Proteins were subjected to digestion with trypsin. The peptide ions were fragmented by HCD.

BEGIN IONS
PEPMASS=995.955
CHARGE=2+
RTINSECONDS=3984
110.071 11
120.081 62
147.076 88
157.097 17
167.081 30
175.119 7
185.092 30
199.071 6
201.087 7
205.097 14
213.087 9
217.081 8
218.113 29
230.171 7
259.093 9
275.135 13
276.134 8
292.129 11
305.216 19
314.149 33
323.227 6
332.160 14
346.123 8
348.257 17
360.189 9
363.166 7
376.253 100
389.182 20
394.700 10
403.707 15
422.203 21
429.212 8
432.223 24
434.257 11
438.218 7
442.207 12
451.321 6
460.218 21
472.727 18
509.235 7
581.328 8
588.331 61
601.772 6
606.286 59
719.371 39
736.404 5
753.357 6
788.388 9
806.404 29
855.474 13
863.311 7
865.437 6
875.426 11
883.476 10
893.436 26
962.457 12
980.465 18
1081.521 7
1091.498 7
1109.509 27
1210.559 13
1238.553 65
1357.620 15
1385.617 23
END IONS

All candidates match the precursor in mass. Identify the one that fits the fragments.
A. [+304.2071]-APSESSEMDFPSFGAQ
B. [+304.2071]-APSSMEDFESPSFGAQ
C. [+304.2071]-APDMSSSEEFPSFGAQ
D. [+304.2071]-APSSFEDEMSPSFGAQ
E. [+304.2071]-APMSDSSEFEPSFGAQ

Answer: C
Match counts for b and y ions: 10 for A, 8 for B, 16 for C, 8 for D and 12 for E.

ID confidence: 99%
Peak identities:
mz,ion
147.076,y1
218.113,y2
275.135,y3
422.203,y4
509.235,y5
606.286,y6
753.357,y7
376.253,b1
588.331,b3
719.371,b4
806.404,b5
893.436,b6
980.465,b7
1109.509,b8
1238.553,b9
1385.617,b10
201.087,y2-NH3
788.388,b5-H2O
875.426,b6-H2O
962.457,b7-H2O
1091.498,b8-H2O
348.257,a1
865.437,a6
1081.521,a8
1210.559,a9
1357.620,a10
157.097,internal-PS-CO
167.081,internal-PS-H2O
185.092,internal-PS
199.071,internal-SE-H2O
205.097,internal-FG
213.087,internal-PD
217.081,internal-SE
259.093,internal-EE
276.134,internal-FGA
292.129,internal-SFG
314.149,internal-FPS-H2O
332.160,internal-FPS
346.123,internal-SEE
363.166,internal-SFGA
389.182,internal-PSFG
460.218,internal-PSFGA
120.081,immonium F
305.216,intact tag